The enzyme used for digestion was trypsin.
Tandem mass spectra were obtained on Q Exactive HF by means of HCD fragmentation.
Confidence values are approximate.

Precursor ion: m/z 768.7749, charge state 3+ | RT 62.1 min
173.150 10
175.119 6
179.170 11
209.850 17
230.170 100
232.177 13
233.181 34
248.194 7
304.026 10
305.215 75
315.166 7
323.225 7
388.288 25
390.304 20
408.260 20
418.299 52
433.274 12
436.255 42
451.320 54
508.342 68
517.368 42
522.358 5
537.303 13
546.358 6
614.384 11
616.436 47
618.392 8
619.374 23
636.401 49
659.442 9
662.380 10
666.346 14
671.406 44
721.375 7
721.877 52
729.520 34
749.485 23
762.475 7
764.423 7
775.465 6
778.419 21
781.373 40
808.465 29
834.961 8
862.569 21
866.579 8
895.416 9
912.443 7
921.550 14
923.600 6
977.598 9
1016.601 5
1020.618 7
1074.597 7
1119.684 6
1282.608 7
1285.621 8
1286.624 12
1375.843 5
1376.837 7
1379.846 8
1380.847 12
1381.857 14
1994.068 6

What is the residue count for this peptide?
Residues: 12.

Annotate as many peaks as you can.
* 451.320 = y(1)
* 508.342 = y(2)
* 636.401 = y(3)
* 749.485 = y(4)
* 862.569 = y(5)
* 977.598 = y(6)
* 762.475 = y(8)^2
* 436.255 = b(1)
* 537.303 = b(2)
* 666.346 = b(3)
* 781.373 = b(4)
* 895.416 = b(5)
* 721.877 = b(7)^2
* 778.419 = b(8)^2
* 834.961 = b(9)^2
* 618.392 = y(3)-H2O
* 619.374 = y(3)-NH3
* 408.260 = a(1)
* 662.380 = int(DNK(+304.21))
* 775.465 = int(NK(+304.21)DL)
* 305.215 = whole tag

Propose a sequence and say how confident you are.
1. (+304.21)-MTEDNK(+304.21)DLIQGK(+304.21), probability 99%